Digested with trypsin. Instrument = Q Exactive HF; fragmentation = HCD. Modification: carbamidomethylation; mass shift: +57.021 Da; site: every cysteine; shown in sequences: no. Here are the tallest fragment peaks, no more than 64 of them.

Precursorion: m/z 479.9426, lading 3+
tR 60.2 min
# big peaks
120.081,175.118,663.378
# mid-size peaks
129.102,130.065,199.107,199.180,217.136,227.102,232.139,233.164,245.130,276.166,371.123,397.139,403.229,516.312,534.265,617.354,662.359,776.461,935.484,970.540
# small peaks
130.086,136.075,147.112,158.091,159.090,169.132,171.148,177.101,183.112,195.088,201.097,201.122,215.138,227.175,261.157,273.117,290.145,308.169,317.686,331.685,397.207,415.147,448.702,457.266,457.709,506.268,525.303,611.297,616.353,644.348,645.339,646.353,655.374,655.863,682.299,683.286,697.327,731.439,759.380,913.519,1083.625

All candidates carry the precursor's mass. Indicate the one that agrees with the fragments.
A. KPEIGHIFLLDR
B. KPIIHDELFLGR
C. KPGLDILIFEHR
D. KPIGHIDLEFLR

Choice A (KPEIGHIFLLDR). Ion matches (b and y): 14 for A, 3 for B, 2 for C and 2 for D.

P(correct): 99%
Peaks accounted for:
120.08 immonium F
158.09 y1-17
175.12 y1
195.09 int. GH
199.11 int. PE-28
199.18 int. LL-28
227.10 int. PE
227.18 int. LL
233.16 int. IF-28
261.16 int. IF
273.12 y2-17
290.15 y2
308.17 int. IGH
331.69 b6^2+
397.21 int. PEIG
403.23 y3
457.27 y7^2+
516.31 y4
525.30 b5
534.27 int. PEIGH
644.35 b6-18
645.34 b6-17
646.35 y5-17
655.37 y11^2+
662.36 b6
663.38 y5
776.46 y6
913.52 y7
970.54 y8
1083.63 y9